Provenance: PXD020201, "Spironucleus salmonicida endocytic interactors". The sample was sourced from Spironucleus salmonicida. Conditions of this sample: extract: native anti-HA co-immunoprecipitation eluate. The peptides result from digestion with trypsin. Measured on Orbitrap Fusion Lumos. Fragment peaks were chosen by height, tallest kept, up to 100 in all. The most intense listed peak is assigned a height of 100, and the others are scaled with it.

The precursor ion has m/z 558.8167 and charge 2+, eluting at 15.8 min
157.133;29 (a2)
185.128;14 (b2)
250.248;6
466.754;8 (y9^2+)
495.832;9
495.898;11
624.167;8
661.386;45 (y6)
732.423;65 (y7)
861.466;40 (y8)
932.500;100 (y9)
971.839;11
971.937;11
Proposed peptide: ALAEASEGKLK
Estimated confidence: 90%
Calculated mass: 1115.6186 Da | Precursor mass error: +0.2 ppm | Share of listed intensity explained: 84% | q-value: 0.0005 | Precursor neutral mass: 1115.619 Da